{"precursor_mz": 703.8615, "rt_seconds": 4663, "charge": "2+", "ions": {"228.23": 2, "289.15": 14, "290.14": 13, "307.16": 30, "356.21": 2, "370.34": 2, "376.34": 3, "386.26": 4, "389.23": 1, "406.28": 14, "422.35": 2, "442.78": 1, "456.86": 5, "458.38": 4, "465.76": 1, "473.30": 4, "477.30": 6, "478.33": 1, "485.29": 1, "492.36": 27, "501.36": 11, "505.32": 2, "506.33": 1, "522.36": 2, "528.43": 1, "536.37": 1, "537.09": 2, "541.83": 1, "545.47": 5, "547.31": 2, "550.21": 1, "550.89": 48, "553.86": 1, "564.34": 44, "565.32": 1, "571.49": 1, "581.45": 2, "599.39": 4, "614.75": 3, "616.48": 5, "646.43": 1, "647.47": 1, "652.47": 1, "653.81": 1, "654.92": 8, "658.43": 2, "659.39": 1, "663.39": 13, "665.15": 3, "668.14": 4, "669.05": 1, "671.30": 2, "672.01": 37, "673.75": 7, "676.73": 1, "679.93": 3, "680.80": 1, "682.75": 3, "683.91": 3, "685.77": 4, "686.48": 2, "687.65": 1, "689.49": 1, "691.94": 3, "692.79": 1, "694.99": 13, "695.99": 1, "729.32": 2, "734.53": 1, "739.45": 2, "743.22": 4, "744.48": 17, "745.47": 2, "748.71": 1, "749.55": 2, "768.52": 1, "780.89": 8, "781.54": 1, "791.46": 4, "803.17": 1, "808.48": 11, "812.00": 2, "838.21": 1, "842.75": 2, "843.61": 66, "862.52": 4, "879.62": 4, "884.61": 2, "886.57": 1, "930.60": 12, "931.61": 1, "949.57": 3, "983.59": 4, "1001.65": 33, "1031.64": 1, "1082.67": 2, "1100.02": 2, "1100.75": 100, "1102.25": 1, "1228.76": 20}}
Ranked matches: {"[+229.1629]-DLSAGAVSAVQC[+57.0215]": "99%"}
Mods: a TMT 6/10/11-plex tag on the N-terminus and carbamidomethylation on C12
Formula: C55[13C]4H100N15[15N]O21S
Calculated monoisotopic mass: 1405.7074 Da
Error: +0.7 ppm
Explained intensity: 59%
Bond coverage: 9 of 11
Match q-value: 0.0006
Organism: Homo sapiens
Specificity: one end was not made by the enzyme
Stretches of unproven order: D1-L2, G5-A6
Peak annotations: 289.15 (y2-H2O); 307.16 (y2); 406.28 (y3); 458.38 (b2); 477.30 (y4); 478.33 (y4 isotope); 545.47 (b3); 564.34 (y5); 565.32 (y5 isotope); 599.39 (b4-NH3); 616.48 (b4); 663.39 (y6); 694.99 (prec-H2O++); 744.48 (b6); 745.47 (b6 isotope); 791.46 (y8); 843.61 (b7); 862.52 (y9); 930.60 (b8); 949.57 (y10); 983.59 (b9-H2O); 1001.65 (b9); 1100.75 (b10); 1228.76 (b11)

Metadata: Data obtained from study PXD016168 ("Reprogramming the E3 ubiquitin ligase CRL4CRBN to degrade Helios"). Species: Homo sapiens. Sample details: run type: fraction series; strain: Jurkat; material: cells; health: T-cell acute lymphoblastic leukemia cell line; time: 4 hours; tmt channels: vehicle (DMSO) x3, ALV1 1 µM, ALV2 1 µM; fraction: 19. The digesting enzyme was trypsin. MS instrument: Orbitrap Fusion Lumos | fragmentation: CID. Fragments were measured at unit resolution, so match them within 0.5 m/z.